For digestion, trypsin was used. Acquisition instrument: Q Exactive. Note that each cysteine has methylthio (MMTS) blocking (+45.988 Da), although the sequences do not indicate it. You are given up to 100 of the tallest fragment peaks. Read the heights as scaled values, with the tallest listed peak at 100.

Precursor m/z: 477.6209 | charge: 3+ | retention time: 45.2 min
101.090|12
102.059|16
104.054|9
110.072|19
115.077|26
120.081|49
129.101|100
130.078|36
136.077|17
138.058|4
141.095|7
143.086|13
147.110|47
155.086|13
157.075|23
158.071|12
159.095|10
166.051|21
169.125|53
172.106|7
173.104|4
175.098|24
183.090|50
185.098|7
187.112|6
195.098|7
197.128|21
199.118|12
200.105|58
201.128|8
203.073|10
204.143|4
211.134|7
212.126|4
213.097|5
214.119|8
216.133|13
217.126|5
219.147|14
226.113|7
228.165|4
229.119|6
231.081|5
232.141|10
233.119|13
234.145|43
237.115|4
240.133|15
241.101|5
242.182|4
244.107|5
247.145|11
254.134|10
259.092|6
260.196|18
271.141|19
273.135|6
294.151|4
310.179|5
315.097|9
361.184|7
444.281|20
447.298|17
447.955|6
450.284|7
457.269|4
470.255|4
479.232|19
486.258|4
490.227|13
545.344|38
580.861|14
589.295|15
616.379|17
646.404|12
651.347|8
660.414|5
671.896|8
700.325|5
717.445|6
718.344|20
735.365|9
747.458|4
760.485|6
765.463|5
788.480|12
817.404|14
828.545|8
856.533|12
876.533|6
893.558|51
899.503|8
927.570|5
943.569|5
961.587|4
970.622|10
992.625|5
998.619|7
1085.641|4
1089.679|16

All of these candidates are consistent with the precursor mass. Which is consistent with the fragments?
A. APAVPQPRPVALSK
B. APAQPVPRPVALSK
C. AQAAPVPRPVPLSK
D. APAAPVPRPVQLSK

Option C, AQAAPVPRPVPLSK.

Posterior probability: 0.99
Assigned peaks: {"y1-18": 129.101, "y1": 147.110, "a2": 172.106, "b2": 200.105, "y2-18": 216.133, "y2": 234.145, "AAP internal": 240.133, "b3": 271.141, "y4": 444.281, "PVPR internal": 450.284, "y10^2": 545.344, "y11^2": 580.861, "y12^2": 616.379, "PVPRPV internal": 646.404, "y13-17^2": 671.896, "y8-17": 876.533, "y8": 893.558, "y9": 992.625, "y10": 1089.679}